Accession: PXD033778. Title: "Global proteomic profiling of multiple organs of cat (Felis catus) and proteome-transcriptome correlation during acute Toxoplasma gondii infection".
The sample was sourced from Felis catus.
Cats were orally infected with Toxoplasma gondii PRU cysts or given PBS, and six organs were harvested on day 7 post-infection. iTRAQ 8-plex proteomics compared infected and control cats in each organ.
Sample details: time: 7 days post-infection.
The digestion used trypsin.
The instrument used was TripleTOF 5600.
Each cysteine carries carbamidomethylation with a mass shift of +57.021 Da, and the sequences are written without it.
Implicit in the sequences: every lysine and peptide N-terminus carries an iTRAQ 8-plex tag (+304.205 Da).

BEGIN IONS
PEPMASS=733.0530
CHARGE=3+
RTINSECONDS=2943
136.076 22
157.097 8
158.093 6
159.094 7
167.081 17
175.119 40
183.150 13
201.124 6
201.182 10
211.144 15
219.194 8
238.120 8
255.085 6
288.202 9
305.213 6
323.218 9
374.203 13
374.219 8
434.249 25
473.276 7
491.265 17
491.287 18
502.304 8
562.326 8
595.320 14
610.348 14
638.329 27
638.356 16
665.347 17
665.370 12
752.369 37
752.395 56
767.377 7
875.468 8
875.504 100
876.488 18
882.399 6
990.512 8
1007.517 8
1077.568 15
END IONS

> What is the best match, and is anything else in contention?
EGFNPSALSDPLYVLDR
Certainty: firm

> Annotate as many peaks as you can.
immonium Y 136.076, y1-NH3 158.093, y1 175.119, int. PL-CO 183.150, int. LS 201.124, int. PL 211.144, cleaved tag 305.213, b1 434.249, b2-H2O 473.276, b2 491.287, y4 502.304, a3 610.348, b3 638.356, y5 665.370, b4 752.395, y7 875.504, y8 990.512, b7 1007.517, y9 1077.568

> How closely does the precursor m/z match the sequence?
Theoretical m/z 733.0529; mass error +0.1 ppm.

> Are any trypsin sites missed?
No.